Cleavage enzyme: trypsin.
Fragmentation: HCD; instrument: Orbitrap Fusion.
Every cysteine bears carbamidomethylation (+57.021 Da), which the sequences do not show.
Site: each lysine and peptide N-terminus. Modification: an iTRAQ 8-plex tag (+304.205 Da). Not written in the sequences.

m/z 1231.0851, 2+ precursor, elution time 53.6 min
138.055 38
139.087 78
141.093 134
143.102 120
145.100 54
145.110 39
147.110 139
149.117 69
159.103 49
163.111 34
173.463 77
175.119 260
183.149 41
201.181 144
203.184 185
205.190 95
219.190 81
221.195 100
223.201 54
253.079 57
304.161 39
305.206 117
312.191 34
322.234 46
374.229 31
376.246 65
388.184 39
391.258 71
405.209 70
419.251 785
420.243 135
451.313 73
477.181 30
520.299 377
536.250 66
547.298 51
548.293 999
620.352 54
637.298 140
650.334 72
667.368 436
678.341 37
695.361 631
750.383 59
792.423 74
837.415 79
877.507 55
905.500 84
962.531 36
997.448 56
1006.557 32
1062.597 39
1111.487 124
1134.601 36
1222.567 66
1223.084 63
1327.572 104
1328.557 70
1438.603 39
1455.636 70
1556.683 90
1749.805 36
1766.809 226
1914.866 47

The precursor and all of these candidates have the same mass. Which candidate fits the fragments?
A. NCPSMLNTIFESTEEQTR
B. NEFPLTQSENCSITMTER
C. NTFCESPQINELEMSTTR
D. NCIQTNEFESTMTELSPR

The answer is B. The b and y ion matches total 3 for A, 20 for B, 5 for C and 2 for D.

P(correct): 99%
Annotated peaks: 175.119 -> y1 | 304.161 -> y2 | 405.209 -> y3 | 536.250 -> y4 | 637.298 -> y5 | 750.383 -> y6 | 837.415 -> y7 | 997.448 -> y8 | 1111.487 -> y9 | 1327.572 -> y11 | 1455.636 -> y12 | 1556.683 -> y13 | 1766.809 -> y15 | 419.251 -> b1 | 548.293 -> b2 | 695.361 -> b3 | 792.423 -> b4 | 905.500 -> b5 | 1006.557 -> b6 | 1134.601 -> b7 | 388.184 -> y3-17 | 1438.603 -> y12-17 | 1749.805 -> y15-17 | 678.341 -> b3-17 | 391.258 -> a1 | 520.299 -> a2 | 667.368 -> a3 | 877.507 -> a5 | 1222.567 -> parent-17^2 | 312.191 -> PLT internal